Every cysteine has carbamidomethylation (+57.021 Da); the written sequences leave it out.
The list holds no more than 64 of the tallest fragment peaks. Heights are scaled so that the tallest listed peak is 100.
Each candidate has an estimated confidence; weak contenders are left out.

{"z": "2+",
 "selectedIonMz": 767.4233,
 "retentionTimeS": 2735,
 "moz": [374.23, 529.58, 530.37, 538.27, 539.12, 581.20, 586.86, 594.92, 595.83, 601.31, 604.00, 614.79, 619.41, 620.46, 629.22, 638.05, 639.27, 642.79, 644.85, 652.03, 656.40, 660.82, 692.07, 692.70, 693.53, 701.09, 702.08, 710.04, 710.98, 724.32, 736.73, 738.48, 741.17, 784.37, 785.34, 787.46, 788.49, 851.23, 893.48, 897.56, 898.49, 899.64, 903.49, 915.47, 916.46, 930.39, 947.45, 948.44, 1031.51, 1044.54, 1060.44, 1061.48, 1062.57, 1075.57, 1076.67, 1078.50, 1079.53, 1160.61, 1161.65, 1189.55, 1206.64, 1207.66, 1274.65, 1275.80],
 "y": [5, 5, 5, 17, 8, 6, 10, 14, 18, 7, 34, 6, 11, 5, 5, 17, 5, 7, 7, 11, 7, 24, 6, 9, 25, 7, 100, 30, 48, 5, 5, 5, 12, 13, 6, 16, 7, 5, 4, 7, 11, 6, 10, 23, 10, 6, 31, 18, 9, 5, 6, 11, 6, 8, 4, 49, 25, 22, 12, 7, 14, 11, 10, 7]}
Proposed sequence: DVIKYQRQENKL [confident]
Modified residues: none
Precursor mass error: +0.6 ppm
Intensity explained: 57%
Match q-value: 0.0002
Precursor neutral mass: 1532.832 Da
What each peak is: y3 = 374.23 | y9-H2O²⁺ = 594.92 | b5-H2O = 601.31 | y9²⁺ = 604.00 | b5 = 619.41 | b5 M+1 = 620.46 | b10²⁺ = 638.05 | b11²⁺ = 702.08 | y11²⁺ = 710.04 | y6 = 787.46 | y6 M+1 = 788.49 | y7-H2O = 897.56 | y7-NH3 = 898.49 | y7-NH3 M+1 = 899.64 | b7 = 903.49 | y7 = 915.47 | y7 M+1 = 916.46 | b8 = 1031.51 | y8-NH3 = 1061.48 | y8-NH3 M+1 = 1062.57 | y8 = 1078.50 | y8 M+1 = 1079.53 | b9 = 1160.61 | b9 M+1 = 1161.65 | y9-NH3 = 1189.55 | y9 = 1206.64 | y9 M+1 = 1207.66 | b10 = 1274.65 | b10 M+1 = 1275.80

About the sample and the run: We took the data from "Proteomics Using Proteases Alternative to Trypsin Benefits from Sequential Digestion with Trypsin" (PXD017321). Sample origin: Schizosaccharomyces pombe OY26. Sample conditions: strain: oy26; material: whole cell lysate; extract: in-gel digest with AspN. Proteins were digested with Asp-N. The fragmentation method was CID, and the measurements were made on LTQ Orbitrap Elite. Expect fragment mass errors of up to 0.5 m/z.